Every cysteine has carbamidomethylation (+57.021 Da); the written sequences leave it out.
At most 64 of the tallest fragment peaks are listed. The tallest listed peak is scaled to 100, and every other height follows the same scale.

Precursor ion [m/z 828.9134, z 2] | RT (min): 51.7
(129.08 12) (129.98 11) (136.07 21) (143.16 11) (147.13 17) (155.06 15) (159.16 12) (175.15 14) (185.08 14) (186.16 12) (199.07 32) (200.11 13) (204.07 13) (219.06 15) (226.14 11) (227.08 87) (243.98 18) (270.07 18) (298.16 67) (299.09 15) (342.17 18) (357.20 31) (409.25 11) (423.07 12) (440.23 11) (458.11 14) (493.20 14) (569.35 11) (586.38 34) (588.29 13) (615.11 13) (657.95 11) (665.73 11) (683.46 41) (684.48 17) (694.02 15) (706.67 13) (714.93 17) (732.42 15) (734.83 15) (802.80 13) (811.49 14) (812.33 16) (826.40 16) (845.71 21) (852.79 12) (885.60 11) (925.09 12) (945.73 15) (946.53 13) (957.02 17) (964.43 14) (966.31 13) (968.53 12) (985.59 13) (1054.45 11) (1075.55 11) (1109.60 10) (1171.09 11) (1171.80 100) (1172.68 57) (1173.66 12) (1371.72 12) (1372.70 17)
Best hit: STPEAPEDFPQTPLK, 0.98
Modified residues: none | Formula: C74H113N17O26 | Precursor error: +4.8 ppm | Bond coverage: 8 of 14 | Protein match: Titin (TTN, Q8WZ42) | Residues: 3727-3741 | Neutral mass: 1655.812 Da | Order not fixed by the main ion series: S1-T2, E4-A5, P6-E7, D8-F9, Q11-T12, P13-L14
Identified fragments: {"y1-18": 129.08, "y1": 147.13, "y3": 357.20, "y4-18": 440.23, "y4 or a5": 458.11, "y5-17": 569.35, "y5": 586.38, "y6": 683.46, "y6 M+1": 684.48, "y13^2": 734.83, "y8": 945.73, "y10": 1171.80, "y10 M+1": 1172.68, "y12": 1371.72}

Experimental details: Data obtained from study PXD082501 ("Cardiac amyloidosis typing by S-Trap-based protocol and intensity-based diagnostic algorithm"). organism=Homo sapiens. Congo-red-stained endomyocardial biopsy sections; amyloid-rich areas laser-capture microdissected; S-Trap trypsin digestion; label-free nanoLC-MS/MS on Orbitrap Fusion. The protein sample was treated with trypsin for digestion. Which instrument and fragmentation? Orbitrap Fusion and HCD. MS2 resolution: low (0.5 m/z tolerance).